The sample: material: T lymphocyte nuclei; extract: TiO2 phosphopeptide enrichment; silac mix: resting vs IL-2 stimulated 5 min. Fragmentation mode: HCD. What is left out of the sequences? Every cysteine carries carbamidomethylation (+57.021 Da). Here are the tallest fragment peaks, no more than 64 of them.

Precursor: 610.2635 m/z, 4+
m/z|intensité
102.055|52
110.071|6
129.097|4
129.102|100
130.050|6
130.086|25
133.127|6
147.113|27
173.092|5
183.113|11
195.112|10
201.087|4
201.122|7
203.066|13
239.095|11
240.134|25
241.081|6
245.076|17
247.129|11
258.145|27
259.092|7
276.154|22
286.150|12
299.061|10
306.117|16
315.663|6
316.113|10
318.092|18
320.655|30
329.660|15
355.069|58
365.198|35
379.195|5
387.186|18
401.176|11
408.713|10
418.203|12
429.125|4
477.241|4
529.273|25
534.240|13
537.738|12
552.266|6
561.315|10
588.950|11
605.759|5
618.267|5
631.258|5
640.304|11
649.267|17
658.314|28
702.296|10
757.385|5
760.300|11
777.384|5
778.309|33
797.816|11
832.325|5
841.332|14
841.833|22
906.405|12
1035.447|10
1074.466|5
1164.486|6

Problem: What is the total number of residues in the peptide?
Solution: The peptide has 20 residues.

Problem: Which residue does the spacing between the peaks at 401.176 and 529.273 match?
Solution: The match is lysine (K): gap 128.097, residue mass 128.095.

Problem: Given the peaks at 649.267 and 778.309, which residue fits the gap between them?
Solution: That is a gap of 129.042, so it matches glutamate (E) (residue mass 129.043).

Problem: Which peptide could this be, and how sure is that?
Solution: ERDKEVSDDEAEEKEDKEEE
Est. probability: 98%

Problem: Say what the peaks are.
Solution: 102.055: a1; 130.050: y1-H2O; 259.092: y2-H2O; 286.150: b2; 316.113: int. DEA; 318.092: int. SDD; 320.655: b5-H2O^2+; 329.660: b5^2+; 379.195: b6^2+; 387.186: int. EEK; 401.176: b3; 529.273: b4; 534.240: y4; 537.738: b9^2+; 605.759: prec-H2O^4+; 618.267: y10^2+; 631.258: y5-H2O; 640.304: b5-H2O; 649.267: y5; 658.314: b5; 702.296: b12^2+; 757.385: b6; 760.300: y6-H2O; 778.309: y6; 797.816: y13^2+; 832.325: y14-H2O^2+; 841.332: y14^2+; 841.833: y14^2+ isotope; 906.405: y7; 1035.447: y8; 1074.466: b9; 1164.486: y9

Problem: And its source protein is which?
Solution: Heat shock protein HSP 90-alpha (HSP90AA1, P07900), residues 225 to 244.

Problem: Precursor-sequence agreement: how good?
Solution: Calculated m/z 610.2636 implies an error of -0.1 ppm.

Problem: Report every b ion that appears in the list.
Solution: b2, b3, b4, b5, b6, b9 and b12.